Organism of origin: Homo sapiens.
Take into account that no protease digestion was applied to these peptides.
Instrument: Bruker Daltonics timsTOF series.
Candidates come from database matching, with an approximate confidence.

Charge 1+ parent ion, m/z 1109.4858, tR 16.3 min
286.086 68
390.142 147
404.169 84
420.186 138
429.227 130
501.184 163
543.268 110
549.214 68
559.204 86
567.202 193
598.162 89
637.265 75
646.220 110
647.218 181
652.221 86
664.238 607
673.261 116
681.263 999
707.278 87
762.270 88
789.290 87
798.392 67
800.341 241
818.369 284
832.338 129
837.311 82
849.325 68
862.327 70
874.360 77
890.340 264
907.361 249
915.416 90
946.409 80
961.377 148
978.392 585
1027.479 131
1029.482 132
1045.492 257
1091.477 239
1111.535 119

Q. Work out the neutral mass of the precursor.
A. 1108.479 Da = 1 × (m/z − 1.00728).

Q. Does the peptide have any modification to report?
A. Yes; oxidation on M4.

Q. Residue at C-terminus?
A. Leucine or isoleucine (L/I)

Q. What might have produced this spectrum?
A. YQQM(ox)NPEAL, 99%

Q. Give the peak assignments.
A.
m/z 681.263: b5
m/z 664.238: b5-NH3
m/z 978.392: b8
m/z 818.369: y7
m/z 890.340: b7-NH3
m/z 1045.492: parent-CH4SO
m/z 907.361: b7
m/z 800.341: y7-H2O
m/z 1091.477: parent-H2O
m/z 567.202: b4
m/z 961.377: b8-NH3
m/z 390.142: internal QM(ox)N
m/z 420.186: b3
m/z 429.227: y4
m/z 673.261: y6-NH3
m/z 543.268: y5
m/z 946.409: y8
m/z 549.214: b4-H2O

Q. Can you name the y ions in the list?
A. y4, y5, y7 and y8.

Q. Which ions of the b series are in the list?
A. b3, b4, b5, b7 and b8.

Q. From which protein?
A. Transcription factor MafB (MAFB, Q9Y5Q3), residues 92 to 100.